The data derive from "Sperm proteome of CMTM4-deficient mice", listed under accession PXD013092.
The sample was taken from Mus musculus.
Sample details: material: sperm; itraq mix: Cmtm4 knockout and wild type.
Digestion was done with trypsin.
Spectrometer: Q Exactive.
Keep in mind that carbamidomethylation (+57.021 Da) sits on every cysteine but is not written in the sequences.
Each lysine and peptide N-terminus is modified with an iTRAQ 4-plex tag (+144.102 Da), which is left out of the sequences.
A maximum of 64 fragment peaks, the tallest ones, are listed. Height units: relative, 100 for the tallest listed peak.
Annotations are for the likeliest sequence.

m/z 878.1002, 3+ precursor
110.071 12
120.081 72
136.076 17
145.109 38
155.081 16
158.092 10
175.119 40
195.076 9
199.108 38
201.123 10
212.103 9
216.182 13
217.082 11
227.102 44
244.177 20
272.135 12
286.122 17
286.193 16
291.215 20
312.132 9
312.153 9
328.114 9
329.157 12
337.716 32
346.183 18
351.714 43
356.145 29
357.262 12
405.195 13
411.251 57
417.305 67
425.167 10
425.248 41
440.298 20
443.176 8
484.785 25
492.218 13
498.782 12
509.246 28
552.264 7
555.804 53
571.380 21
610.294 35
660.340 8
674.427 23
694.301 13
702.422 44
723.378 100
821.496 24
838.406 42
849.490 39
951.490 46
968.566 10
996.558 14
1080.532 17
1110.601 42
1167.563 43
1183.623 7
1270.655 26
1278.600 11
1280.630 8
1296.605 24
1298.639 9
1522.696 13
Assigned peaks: 175.12: y1 +R, 346.18: y3 +GN, 509.25: y4 +Y, 610.29: y5 +T, 723.38: y6 +L, 838.41: y7 +D, 951.49: y8 +L, 1080.53: y9 +E, 1167.56: y10 +S, 1296.61: y11 +E, 1522.70: y13 +PE, 417.31: b1 +K, 571.38: b3 +PG, 286.19: b3(2+), 702.42: b4 +M, 351.71: b4(2+), 849.49: b5 +F, 425.25: b5(2+), 996.56: b6 +F, 498.78: b6(2+), 1110.60: b7 +N, 555.80: b7(2+), 158.09: y1-17, 272.14: y2-17, 329.16: y3-17, 492.22: y4-17, 1278.60: y11-18, 660.34: b9-17(2+), 674.43: a4, 821.50: a5, 968.57: a6, 155.08: int PG, 199.11: int PE-28, 212.10: int NP, 217.08: int ES, 227.10: int PE, 286.12: int PGM, 356.15: int PEE, 443.18: int PEES, 694.30: int PGMFFN, 120.08: immonium F, 136.08: immonium Y, 145.11: tag ion
Proposed peptide: KPGMFFNPEESELDLTYGNR 0.99
Theoretical neutral mass: 2631.2883 Da; Mass error: -3.6 ppm; Bond coverage: 16 of 19; Protein match: Glucose-6-phosphate 1-dehydrogenase X (G6pdx, Q00612); Location: 408-427; Taxon: Mus musculus; Precursor neutral mass: 2631.279 Da